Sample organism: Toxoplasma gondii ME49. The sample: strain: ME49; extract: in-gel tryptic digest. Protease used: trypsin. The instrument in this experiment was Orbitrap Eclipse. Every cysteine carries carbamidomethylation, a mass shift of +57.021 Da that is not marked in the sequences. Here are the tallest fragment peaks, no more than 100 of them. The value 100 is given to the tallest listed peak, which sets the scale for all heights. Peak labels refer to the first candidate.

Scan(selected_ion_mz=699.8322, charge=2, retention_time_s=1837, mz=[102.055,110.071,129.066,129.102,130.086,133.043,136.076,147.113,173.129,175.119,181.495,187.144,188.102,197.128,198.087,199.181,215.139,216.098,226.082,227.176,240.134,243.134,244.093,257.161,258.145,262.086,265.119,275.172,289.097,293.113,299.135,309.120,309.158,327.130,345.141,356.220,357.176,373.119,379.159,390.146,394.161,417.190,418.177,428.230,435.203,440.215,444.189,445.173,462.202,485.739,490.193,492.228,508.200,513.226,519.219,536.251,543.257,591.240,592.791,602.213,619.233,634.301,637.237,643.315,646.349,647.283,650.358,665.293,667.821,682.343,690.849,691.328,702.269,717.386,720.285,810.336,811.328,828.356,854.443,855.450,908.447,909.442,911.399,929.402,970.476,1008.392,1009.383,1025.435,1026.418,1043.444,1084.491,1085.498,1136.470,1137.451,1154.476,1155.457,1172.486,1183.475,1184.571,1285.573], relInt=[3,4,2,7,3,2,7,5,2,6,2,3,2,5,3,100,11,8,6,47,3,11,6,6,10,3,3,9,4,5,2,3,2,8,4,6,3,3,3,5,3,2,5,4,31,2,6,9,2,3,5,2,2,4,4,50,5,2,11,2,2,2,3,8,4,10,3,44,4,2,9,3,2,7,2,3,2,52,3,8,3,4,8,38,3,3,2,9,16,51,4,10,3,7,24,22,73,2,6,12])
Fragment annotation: a2 = 199.181, y9 = 1172.486, y6 = 828.356, y8 = 1043.444, y4 = 536.251, b2 = 227.176, y5 = 665.293, y7 = 929.402, y3 = 435.203, y9-H2O = 1154.476, y9-NH3 = 1155.457, y8-NH3 = 1026.418, y10 = 1285.573, internal LE = 243.134, internal LE-CO = 215.139, y5-H2O = 647.283, y2-NH3 = 258.145, y2 = 275.172, y8-H2O = 1025.435, internal ENT-H2O = 327.130, y7-H2O = 911.399, internal NT = 216.098, immonium Y = 136.076, y1-H2O = 129.102, internal EN-H2O = 226.082, b3 = 356.220, internal EN = 244.093, y2-H2O = 257.161, y1 = 147.113, internal TCQ = 390.146, y3-NH3 = 418.177, internal YE = 293.113, internal CQ = 289.097, internal ENT = 345.141, y4-NH3 = 519.219, y8-H2O++ = 513.226, internal LEN = 357.176, immonium E = 102.055, internal TYE = 394.161, y1-NH3 = 130.086, internal TC = 262.086, internal NT-H2O = 198.087, internal TY = 265.119, internal NTY = 379.159, internal ENTY = 508.200, internal NT-CO = 188.102, y3-H2O = 417.190, immonium C(cam) = 133.043, y6-NH3 = 811.328
Proposed peptides:
1. LLENTYETCQK, 99%
Modified residues: only the fixed ones
Elemental formula: C59H95N15O22S
Calculated monoisotopic mass: 1397.6497 Da
Precursor error: +0.1 ppm
Bond coverage: 10 of 10
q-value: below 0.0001
Source protein: Trichohyalin (TGME49_225200, S8EXC3)
Taxon: Toxoplasma gondii
Neutral mass: 1397.650 Da
Order not fixed by the main ion series: none